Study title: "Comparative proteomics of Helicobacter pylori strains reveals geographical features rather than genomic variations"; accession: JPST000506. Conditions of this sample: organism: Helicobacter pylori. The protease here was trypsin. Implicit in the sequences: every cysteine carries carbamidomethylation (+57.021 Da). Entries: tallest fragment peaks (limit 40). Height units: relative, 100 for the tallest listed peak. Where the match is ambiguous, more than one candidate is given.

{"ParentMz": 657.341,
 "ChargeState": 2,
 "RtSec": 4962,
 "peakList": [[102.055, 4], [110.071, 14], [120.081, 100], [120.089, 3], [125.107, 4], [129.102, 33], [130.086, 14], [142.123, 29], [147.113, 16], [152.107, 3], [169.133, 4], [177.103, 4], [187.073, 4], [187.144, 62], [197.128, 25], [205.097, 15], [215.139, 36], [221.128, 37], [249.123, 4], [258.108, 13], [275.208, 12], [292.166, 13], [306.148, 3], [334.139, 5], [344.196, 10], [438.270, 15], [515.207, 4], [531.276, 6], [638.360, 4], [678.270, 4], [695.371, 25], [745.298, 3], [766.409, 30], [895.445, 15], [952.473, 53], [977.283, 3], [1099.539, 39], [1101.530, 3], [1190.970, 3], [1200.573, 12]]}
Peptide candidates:
1. ITFGEAGAEYKK 0.99
Modified residues: none
Elemental formula: C60H92N14O19
Theoretical neutral mass: 1312.6663 Da
Share of listed intensity explained: 85%
Backbone bonds with an ion: 8 of 11
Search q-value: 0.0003
Measured neutral mass: 1312.667 Da
Stretches of unproven order: I1-T2, G7-E9
Peaks accounted for: [(102.055, "immonium E"), (120.081, "immonium F"), (129.102, "y1-H2O"), (130.086, "y1-NH3"), (147.113, "y1"), (177.103, "internal-FG-CO"), (187.073, "internal-GE"), (187.144, "a2"), (197.128, "b2-H2O"), (205.097, "internal-FG"), (215.139, "b2"), (221.128, "internal-TF-CO"), (249.123, "internal-TF"), (258.108, "internal-GEA"), (275.208, "y2"), (292.166, "internal-YK"), (334.139, "internal-FGE"), (344.196, "b3-H2O"), (438.270, "y3"), (695.371, "y6"), (766.409, "y7"), (895.445, "y8"), (952.473, "y9"), (1099.539, "y10")]